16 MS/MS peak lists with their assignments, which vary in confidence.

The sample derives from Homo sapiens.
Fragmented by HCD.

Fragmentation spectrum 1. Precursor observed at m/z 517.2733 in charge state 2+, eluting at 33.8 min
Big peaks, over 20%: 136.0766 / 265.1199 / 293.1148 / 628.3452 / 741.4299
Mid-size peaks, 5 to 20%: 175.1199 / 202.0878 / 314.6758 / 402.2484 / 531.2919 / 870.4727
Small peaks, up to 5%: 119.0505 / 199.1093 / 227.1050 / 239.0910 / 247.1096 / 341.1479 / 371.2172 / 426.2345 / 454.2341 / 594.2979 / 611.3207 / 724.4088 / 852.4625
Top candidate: YELPENIR 99%
Calculated monoisotopic mass: 1032.5240 Da | Protein's organism: Homo sapiens
Ion assignments:
y1	175.1199
y3	402.2484
y4	531.2919
y5	628.3452
y5²⁺	314.6758
y6	741.4299
y6²⁺	371.2172
y7	870.4727
b2	293.1148
y5-NH3	611.3207
y6-NH3	724.4088
y7-H2O	852.4625
a2	265.1199
PE-CO internal	199.1093
PE internal	227.1050
PEN internal	341.1479
LPEN internal	454.2341
imm. Y	136.0766

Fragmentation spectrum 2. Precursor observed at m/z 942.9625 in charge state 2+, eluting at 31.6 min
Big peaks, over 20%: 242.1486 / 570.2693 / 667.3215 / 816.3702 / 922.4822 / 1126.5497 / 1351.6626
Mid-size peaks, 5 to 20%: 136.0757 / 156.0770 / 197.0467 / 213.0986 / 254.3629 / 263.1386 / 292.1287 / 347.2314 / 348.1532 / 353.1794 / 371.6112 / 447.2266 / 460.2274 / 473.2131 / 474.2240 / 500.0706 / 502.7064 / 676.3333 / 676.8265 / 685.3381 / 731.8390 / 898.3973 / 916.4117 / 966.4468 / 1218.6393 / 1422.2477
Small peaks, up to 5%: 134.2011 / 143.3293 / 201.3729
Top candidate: AAVYQPQPHPQPPPYGH selected as M+1 90%
Calculated monoisotopic mass: 1882.9115 Da | Protein's organism: Homo sapiens
Ion assignments:
y1	156.0770
y2	213.0986
y4	473.2131
y5	570.2693
y6	667.3215
y10	1126.5497
y12	1351.6626
y12²⁺	676.3333
b3	242.1486
VY internal	263.1386
YQ internal	292.1287
imm. Y	136.0757

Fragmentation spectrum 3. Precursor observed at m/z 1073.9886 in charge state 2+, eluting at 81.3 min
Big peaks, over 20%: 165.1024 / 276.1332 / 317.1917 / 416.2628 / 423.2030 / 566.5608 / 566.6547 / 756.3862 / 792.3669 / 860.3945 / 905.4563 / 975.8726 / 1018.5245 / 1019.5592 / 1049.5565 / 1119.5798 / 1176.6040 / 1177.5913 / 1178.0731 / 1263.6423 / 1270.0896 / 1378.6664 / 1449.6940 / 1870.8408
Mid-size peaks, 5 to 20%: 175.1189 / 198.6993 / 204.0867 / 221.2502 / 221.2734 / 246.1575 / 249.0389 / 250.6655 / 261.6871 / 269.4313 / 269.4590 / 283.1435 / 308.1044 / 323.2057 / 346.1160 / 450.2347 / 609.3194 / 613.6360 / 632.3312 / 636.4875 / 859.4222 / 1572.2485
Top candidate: FQFC[Carbamidomethyl]NADSGTLLC[Carbamidomethyl]TDVAAR selected as M+1 90%
Calculated monoisotopic mass: 2144.9619 Da | Protein's organism: Homo sapiens
Ion assignments:
y1	175.1189
y2	246.1575
y3	317.1917
y4	416.2628
y6	632.3312
y7	792.3669
y8	905.4563
y9	1018.5245
y10	1119.5798
y11	1176.6040
y12	1263.6423
y13	1378.6664
y14	1449.6940
y17	1870.8408
b2	276.1332
b3	423.2030
FC[Carbamidomethyl] internal	308.1044
C[Carbamidomethyl]NA internal	346.1160

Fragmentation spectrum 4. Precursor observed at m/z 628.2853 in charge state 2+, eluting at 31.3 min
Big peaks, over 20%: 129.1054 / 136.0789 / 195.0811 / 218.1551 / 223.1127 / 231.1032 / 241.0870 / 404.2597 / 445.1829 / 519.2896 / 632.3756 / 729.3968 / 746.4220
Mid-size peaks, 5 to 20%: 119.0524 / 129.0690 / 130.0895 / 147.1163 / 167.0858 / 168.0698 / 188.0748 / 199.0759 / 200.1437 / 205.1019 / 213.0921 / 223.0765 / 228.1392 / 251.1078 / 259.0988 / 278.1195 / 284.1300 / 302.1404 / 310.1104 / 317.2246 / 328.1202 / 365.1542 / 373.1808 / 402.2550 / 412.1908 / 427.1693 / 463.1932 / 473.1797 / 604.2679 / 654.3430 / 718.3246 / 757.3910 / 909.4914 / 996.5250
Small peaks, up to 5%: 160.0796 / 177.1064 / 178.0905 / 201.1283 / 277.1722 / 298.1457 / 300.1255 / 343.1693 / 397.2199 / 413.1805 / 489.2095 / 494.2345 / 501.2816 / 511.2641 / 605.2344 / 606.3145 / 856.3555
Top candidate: EESYN[Deamidated]LDSVAK 55%
Ion assignments:
y3	317.2246
b3-H2O	328.1202

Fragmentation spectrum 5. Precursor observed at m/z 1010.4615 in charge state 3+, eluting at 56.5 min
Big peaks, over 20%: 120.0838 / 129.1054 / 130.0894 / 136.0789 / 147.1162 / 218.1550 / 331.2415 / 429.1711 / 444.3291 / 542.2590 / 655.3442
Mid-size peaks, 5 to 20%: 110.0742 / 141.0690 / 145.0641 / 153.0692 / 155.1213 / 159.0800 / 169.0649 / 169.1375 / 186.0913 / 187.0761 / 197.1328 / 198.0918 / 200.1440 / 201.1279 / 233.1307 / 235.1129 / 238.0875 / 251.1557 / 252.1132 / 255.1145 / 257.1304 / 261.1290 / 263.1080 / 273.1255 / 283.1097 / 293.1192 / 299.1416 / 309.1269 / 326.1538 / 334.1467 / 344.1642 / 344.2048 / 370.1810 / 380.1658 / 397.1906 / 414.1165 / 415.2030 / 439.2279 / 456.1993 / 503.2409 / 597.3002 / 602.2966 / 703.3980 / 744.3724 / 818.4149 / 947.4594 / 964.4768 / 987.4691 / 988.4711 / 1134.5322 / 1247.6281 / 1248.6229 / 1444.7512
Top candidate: SGEDLLYEGESTVYPVFINEAAYYEK[Carbamyl] 55%
Ion assignments:
imm. F	120.0838

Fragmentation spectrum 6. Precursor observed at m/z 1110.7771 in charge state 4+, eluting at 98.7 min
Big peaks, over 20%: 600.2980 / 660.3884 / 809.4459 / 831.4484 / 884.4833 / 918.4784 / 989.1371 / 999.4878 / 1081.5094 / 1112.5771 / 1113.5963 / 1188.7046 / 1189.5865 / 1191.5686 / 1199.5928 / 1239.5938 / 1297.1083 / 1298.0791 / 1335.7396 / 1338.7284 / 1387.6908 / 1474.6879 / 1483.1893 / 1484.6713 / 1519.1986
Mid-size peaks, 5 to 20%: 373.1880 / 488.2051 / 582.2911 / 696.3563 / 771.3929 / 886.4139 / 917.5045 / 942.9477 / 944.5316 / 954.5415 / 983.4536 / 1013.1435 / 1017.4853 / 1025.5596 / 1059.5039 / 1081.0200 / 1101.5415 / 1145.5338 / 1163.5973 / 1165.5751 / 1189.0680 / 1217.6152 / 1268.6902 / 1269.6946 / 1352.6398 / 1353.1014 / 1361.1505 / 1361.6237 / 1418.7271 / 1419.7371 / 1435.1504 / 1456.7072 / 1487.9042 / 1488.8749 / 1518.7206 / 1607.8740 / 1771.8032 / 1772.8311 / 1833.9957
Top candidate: TGQEALSQTTISWAPFQDTSEYIISC[Carbamidomethyl]HPVGTDEEPLQFR selected as M+1 90%
Calculated monoisotopic mass: 4438.0700 Da | Protein's organism: Homo sapiens
Ion assignments:
y5	660.3884
y7	918.4784
y10	1191.5686
y12	1387.6908
y15	1771.8032
y15²⁺	886.4139
y16²⁺	942.9477
y17²⁺	999.4878
y18²⁺	1081.0200
y19²⁺	1145.5338
y20²⁺	1189.0680
y21²⁺	1239.5938
y22²⁺	1297.1083
y23²⁺	1361.1505
y25²⁺	1483.1893
y25³⁺	989.1371
y26²⁺	1518.7206
b6	600.2980
b10	1017.4853
b12	1217.6152
b14	1474.6879
y23-NH3²⁺	1352.6398
b6-H2O	582.2911
b11-H2O	1112.5771
b12-H2O	1199.5928
b14-H2O	1456.7072
PFQ internal	373.1880

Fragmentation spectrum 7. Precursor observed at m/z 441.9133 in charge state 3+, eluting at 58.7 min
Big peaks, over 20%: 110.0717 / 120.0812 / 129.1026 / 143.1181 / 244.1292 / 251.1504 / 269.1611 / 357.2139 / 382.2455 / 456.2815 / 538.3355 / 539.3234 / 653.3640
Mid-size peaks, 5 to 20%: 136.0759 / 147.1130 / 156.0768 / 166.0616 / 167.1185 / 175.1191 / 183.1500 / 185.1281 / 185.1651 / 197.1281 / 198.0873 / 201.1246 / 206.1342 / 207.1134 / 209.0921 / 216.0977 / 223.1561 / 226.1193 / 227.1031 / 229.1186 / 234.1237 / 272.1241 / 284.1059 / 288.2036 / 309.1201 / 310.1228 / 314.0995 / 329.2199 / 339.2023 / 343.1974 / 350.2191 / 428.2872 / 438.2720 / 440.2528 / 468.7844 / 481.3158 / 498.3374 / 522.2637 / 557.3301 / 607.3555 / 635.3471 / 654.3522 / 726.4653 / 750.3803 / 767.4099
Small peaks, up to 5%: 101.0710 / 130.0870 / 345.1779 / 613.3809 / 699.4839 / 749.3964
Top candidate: KDIVTNN[Deamidated]GVIHL 98%
Calculated monoisotopic mass: 1322.7194 Da | Protein's organism: Homo sapiens
Ion assignments:
y2	269.1611
y3	382.2455
y4	481.3158
y5	538.3355
y6	653.3640
y7	767.4099
b2	244.1292
b3	357.2139
b4	456.2815
b5	557.3301
y2-H2O	251.1504
y7-NH3	750.3803
b2-H2O	226.1193
b2-NH3	227.1031
b3-H2O	339.2023
b4-H2O	438.2720
b5-H2O	539.3234
b6-NH3	654.3522
a3	329.2199
a4	428.2872
TN-H2O internal	198.0873
VT internal	201.1246
TN internal	216.0977
DI internal	229.1186
N[Deamidated]GV internal	272.1241
VIH internal	350.2191
imm. H	110.0717

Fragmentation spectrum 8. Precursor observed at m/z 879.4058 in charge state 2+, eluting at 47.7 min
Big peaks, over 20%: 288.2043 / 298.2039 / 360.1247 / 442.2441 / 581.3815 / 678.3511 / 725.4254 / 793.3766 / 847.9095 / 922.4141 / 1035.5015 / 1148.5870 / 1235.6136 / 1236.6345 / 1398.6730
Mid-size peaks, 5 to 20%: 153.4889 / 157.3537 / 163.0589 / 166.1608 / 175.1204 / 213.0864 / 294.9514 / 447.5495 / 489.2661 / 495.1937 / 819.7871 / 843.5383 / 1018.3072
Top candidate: PDM[Oxidation]YSLLEDSTSDLR 99%
Calculated monoisotopic mass: 1756.7825 Da | Protein's organism: Homo sapiens
Ion assignments:
y1	175.1204
y2	288.2043
y6	678.3511
y7	793.3766
y8	922.4141
y9	1035.5015
y10	1148.5870
y11	1235.6136
y12	1398.6730
b2	213.0864
b3	360.1247

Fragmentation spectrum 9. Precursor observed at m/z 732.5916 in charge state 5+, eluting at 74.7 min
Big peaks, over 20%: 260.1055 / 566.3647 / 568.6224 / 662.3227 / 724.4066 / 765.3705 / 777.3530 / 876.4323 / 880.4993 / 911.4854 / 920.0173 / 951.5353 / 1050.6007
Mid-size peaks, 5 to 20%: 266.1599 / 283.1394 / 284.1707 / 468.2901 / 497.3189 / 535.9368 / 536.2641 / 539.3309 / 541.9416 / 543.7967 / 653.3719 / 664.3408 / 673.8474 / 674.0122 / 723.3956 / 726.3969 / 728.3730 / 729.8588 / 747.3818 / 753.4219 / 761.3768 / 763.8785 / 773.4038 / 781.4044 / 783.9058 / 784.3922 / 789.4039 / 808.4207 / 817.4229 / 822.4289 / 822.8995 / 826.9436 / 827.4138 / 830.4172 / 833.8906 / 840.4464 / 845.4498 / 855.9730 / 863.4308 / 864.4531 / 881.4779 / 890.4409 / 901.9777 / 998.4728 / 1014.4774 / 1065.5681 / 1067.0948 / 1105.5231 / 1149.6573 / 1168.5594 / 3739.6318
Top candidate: VC[Carbamidomethyl]VLAHHFGKEFTPPVQ[Deamidated]AAYQKVVAGVANALAHK 65% / VC[Carbamidomethyl]VLAHHFGKEFTPPVQAAYQ[Deamidated]KVVAGVANALAHK 15% / VC[Carbamidomethyl]VLAHHFGKEFTPPVQAAYQKVVAGVANALAHK selected as M+1 5%
Protein's organism: Homo sapiens
Ion assignments for the first candidate:
y2	284.1707
y4	468.2901
y5	539.3309
y6	653.3719
y7	724.4066
y9	880.4993
y10	951.5353
y11	1050.6007
y12	1149.6573
y17²⁺	855.9730
y21²⁺	1067.0948
b2	260.1055
b7	817.4229
b13²⁺	763.8785
b14³⁺	541.9416
b18³⁺	674.0122
y2-H2O	266.1599

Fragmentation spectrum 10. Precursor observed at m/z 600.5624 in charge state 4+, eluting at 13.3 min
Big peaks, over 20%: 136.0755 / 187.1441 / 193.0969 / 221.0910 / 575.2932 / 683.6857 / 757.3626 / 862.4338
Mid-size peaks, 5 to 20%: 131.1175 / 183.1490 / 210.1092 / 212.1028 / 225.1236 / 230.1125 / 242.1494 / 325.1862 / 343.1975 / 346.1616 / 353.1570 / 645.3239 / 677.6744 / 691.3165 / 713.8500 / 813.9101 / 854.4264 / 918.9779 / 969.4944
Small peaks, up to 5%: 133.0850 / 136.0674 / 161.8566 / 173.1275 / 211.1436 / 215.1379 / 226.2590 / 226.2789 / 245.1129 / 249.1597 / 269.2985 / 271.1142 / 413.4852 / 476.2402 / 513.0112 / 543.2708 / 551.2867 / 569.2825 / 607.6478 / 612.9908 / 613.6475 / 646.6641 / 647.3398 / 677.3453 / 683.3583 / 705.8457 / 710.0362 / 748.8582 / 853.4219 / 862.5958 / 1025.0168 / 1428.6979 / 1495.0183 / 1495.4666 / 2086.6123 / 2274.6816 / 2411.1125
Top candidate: GYIQTLPLSHNNRLTPGTTC[Carbamidomethyl]R 90%
Calculated monoisotopic mass: 2398.2176 Da | Protein's organism: Homo sapiens
Ion assignments:
y6	691.3165
y6²⁺	346.1616
y11²⁺	645.3239
y12²⁺	713.8500
y12³⁺	476.2402
y13²⁺	757.3626
y14²⁺	813.9101
y15²⁺	862.4338
y15³⁺	575.2932
y16²⁺	918.9779
y16³⁺	612.9908
y17²⁺	969.4944
y17³⁺	646.6641
b2	221.0910
y13-NH3²⁺	748.8582
y15-H2O²⁺	853.4219
y18-NH3²⁺	1025.0168
a2	193.0969
LP-CO internal	183.1490
TL-CO internal	187.1441
LP internal	211.1436
QT-H2O internal	212.1028
TL internal	215.1379
QT internal	230.1125
IQ internal	242.1494
IQT-H2O internal	325.1862
IQT internal	343.1975
imm. Y	136.0755

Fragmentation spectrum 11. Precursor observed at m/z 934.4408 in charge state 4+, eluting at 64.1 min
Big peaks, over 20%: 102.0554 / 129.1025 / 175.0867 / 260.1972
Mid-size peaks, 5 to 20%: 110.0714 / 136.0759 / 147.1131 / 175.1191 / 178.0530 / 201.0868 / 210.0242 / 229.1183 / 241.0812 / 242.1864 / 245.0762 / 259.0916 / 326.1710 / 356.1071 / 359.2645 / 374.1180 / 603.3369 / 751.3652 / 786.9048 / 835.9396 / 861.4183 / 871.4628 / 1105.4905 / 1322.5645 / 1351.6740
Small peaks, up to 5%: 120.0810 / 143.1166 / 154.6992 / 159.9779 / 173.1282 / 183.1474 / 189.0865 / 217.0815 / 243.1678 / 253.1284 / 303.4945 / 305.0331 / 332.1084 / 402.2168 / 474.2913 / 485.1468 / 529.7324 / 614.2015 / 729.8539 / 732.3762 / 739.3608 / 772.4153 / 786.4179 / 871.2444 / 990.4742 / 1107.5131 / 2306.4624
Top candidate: LKC[Carbamidomethyl]GSGPVHISGQHLVAVEEDAESEDEEEEDVKL 90%
Calculated monoisotopic mass: 3733.7265 Da | Protein's organism: Homo sapiens
Ion assignments:
y2	260.1972
y3	359.2645
y4	474.2913
y5	603.3369
y6	732.3762
y7	861.4183
y8	990.4742
y9	1105.4905
b2	242.1864
b3	402.2168
b15²⁺	786.4179
b16²⁺	835.9396
b17²⁺	871.4628
y2-NH3	243.1678
SED internal	332.1084
EED-H2O internal	356.1071
EED internal	374.1180
imm. E	102.0554
imm. H	110.0714

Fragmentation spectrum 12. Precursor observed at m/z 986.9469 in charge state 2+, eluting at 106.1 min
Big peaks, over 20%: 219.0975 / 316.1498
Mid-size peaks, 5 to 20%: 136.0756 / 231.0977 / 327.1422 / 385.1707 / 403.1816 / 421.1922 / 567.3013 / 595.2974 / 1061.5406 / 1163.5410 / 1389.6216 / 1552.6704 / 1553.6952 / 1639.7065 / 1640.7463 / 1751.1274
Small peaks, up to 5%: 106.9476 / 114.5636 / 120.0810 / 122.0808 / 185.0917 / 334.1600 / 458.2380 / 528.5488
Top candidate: [Acetyl]-YQSYRHQAEFSMSPVT 60%
Ion assignments:
b12-H2O	1552.6704
b13-H2O	1639.7065
imm. F	120.0810
imm. Y	136.0756

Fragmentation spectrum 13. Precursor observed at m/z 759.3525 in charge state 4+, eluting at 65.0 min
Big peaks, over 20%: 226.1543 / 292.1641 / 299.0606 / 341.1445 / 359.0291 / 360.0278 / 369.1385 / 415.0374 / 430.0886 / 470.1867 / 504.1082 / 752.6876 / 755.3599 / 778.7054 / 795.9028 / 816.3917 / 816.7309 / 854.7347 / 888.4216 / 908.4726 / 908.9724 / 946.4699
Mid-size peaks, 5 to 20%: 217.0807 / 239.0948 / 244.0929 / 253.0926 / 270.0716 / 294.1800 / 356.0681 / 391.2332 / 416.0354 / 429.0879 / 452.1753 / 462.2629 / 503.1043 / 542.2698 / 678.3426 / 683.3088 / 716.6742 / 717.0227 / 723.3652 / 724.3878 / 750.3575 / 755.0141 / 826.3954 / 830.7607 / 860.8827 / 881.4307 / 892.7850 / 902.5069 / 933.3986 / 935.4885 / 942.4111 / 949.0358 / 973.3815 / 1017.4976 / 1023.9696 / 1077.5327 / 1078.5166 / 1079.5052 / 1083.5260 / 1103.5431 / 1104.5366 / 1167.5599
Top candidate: [Carbamyl]-NDVTDIADDGC[Carbamidomethyl]PKPPEIAHGYVEHSVR 90%
Calculated monoisotopic mass: 3033.3887 Da | Protein's organism: Homo sapiens
Ion assignments:
y8	946.4699
y9	1083.5260
y9²⁺	542.2698
y14²⁺	795.9028
y16²⁺	908.4726
y18³⁺	678.3426
y19³⁺	716.6742
y20³⁺	755.0141
y21²⁺	1167.5599
y21³⁺	778.7054
y22³⁺	816.3917
y23³⁺	854.7347
y24³⁺	888.4216
b6-H2O	683.3088
y22³⁺+i	816.7309

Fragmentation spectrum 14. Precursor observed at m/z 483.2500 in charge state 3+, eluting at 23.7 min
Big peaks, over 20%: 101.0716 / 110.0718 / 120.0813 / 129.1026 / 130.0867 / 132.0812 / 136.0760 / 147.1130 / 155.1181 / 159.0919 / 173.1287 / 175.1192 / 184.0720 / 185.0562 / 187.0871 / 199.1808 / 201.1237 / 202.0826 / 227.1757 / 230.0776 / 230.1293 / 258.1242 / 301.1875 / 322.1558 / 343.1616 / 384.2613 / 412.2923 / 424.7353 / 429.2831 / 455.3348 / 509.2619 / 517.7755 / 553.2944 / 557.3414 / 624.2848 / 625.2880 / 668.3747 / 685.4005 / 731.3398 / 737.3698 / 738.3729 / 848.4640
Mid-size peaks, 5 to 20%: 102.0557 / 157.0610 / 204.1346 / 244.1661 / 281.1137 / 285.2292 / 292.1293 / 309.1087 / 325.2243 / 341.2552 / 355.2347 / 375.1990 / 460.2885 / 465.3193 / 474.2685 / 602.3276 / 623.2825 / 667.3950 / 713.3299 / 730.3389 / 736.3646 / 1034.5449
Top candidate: [Carbamyl]-WLAWYQQKPGK 90%
Calculated monoisotopic mass: 1446.7408 Da
Ion assignments:
y1	147.1130
y2	204.1346
y3	301.1875
y4	429.2831
y5	557.3414
y6	685.4005
y7	848.4640
y7²⁺	424.7353
y8	1034.5449
y8²⁺	517.7755
y9²⁺	553.2944
y1-H2O	129.1026
y1-NH3	130.0867
y6-NH3	668.3747
y8-NH3²⁺	509.2619
imm. Q	101.0716
imm. Y	136.0760
imm. W	159.0919

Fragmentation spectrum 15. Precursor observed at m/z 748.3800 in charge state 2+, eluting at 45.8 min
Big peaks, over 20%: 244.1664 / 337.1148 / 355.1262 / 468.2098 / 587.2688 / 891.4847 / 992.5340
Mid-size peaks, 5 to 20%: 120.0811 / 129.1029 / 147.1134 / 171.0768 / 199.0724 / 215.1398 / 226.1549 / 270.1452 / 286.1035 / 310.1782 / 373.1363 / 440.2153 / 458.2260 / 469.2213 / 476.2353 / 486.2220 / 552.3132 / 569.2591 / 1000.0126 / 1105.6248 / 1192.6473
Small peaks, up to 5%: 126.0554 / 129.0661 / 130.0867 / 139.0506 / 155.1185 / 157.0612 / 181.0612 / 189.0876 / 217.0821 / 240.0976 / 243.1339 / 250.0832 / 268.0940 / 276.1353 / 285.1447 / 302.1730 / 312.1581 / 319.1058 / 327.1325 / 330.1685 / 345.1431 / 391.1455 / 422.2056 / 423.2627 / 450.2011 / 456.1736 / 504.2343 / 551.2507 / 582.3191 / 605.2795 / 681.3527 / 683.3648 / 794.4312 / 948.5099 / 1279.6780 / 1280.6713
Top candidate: ESSSITPLEELYK 99%
Calculated monoisotopic mass: 1494.7454 Da | Protein's organism: Homo sapiens
Ion assignments:
y1	147.1134
y2	310.1782
y3	423.2627
y4	552.3132
y5	681.3527
y6	794.4312
y7	891.4847
y8	992.5340
y9	1105.6248
y10	1192.6473
y11	1279.6780
b2	217.0821
b4	391.1455
b5	504.2343
b6	605.2795
y1-H2O	129.1029
y1-NH3	130.0867
b2-H2O	199.0724
b3-H2O	286.1035
b4-H2O	373.1363
b5-H2O	486.2220
b6-H2O	587.2688
a2	189.0876
a5	476.2353
IT internal	215.1398
LE internal	243.1339
SIT internal	302.1730
PLEEL internal	582.3191
y11+i	1280.6713

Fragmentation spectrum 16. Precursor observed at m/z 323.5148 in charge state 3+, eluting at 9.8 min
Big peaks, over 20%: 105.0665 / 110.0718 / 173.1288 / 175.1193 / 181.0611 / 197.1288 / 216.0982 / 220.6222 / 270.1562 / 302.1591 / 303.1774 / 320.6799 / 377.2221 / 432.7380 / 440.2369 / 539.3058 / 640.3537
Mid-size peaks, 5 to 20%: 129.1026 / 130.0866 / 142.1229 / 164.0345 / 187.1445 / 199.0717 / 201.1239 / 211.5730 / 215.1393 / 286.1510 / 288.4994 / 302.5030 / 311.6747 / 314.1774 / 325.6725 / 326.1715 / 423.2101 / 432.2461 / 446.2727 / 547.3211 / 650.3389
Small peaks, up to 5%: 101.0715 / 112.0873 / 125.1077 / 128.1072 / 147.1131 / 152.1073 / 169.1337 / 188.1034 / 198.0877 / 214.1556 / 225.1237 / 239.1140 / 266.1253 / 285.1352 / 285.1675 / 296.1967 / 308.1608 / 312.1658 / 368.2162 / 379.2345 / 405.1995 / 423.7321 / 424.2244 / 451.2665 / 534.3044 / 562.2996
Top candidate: SQLTVHQR 99%
Calculated monoisotopic mass: 967.5199 Da
Ion assignments:
y1	175.1193
y2	303.1774
y3	440.2369
y3²⁺	220.6222
y4	539.3058
y4²⁺	270.1562
y5	640.3537
y5²⁺	320.6799
y6²⁺	377.2221
b2	216.0982
y2-H2O	285.1675
y2-NH3	286.1510
y3-NH3	423.2101
y5-H2O²⁺	311.6747
y5-NH3²⁺	312.1658
y6-H2O²⁺	368.2162
y7-H2O²⁺	432.2461
y7-NH3²⁺	432.7380
b2-H2O	198.0877
b2-NH3	199.0717
a2	188.1034
TV-CO internal	173.1288
LT-CO internal	187.1445
LT-H2O internal	197.1288
TV internal	201.1239
LT internal	215.1393
HQ internal	266.1253
LTVH internal	451.2665
imm. Q	101.0715
imm. H	110.0718
imm. R-NH3	112.0873